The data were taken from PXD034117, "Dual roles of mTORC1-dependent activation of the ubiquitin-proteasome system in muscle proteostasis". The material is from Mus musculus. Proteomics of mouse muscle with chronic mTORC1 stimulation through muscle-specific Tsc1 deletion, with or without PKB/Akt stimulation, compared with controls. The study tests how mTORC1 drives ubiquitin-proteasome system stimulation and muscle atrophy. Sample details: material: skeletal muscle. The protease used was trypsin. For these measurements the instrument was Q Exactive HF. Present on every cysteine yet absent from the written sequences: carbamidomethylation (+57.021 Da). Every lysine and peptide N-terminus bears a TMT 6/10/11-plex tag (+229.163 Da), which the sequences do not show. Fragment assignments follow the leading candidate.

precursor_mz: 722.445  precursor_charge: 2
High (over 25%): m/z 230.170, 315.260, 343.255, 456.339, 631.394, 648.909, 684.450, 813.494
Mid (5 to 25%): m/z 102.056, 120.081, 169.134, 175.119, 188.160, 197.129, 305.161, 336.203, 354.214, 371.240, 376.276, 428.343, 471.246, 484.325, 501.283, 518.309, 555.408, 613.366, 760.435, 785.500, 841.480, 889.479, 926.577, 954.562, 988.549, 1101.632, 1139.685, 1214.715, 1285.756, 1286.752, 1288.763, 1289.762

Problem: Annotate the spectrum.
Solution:
E immonium: 102.056
F immonium: 120.081
internal-PV-CO: 169.134
internal-PV: 197.129
cleaved tag: 230.170
y2-NH3+: 305.161
a1+: 315.260
b1+: 343.255
a2+: 428.343
b2+: 456.339
internal-IVEE: 471.246
y4-NH3+: 501.283
y4+: 518.309
b3+: 555.408
y5+: 631.394
b4+: 684.450
y6+: 760.435
a5+: 785.500
b5+: 813.494
y7+: 889.479
b6+: 926.577
y8+: 988.549
y9+: 1101.632

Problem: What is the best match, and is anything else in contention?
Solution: LIVEELPVRF
Certainty: confident, 99%

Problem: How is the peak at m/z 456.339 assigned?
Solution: The peak at m/z 456.339 belongs to b2+, i.e. the first 2 residues (LI), charge 1+.

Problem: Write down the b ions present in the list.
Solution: b1, b2, b3, b4, b5 and b6.

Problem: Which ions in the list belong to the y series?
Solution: y4, y5, y6, y7, y8 and y9.